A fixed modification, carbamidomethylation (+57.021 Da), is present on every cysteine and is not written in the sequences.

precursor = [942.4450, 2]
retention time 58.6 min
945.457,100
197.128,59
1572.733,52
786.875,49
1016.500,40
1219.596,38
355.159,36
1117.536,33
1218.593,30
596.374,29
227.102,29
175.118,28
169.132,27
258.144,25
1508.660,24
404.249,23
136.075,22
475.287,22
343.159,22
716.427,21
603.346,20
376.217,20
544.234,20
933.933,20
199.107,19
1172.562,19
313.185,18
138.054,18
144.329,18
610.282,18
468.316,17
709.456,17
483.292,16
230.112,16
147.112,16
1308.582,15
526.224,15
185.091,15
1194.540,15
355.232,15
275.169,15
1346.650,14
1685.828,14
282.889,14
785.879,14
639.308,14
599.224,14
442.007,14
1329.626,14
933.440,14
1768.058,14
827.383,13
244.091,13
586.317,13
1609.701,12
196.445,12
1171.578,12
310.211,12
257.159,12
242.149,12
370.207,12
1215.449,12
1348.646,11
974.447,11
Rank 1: SPELRDEFGYNAETQK (almost certain, 99%)
PTMs: none | Chemical formula: C81H122N22O30 | Calculated monoisotopic mass: 1882.8697 Da | Precursor error: +3.0 ppm | Matched intensity: 19% | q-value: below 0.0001 | Organism: Sparus aurata
Peak labels: 136.08 = imm. Y, 147.11 = y1, 185.09 = b2, 257.16 = y2-H2O, 258.14 = y2-NH3, 275.17 = y2, 376.22 = y3, 785.88 = y13^2+, 827.38 = b7, 933.44 = parent-H2O^2+, 933.93 = parent-NH3^2+, 974.45 = b8, 1194.54 = b10, 1308.58 = b11, 1508.66 = b13, 1609.70 = b14

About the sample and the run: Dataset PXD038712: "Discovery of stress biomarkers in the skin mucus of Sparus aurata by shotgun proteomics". The biological material was derived from Sparus aurata. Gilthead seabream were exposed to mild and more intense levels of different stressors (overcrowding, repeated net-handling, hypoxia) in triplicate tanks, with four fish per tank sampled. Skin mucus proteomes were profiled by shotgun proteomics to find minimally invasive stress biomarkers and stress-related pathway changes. Sample details: material: skin mucus; treatment: hypoxia. Protein cleavage by trypsin. MS instrument: Q Exactive.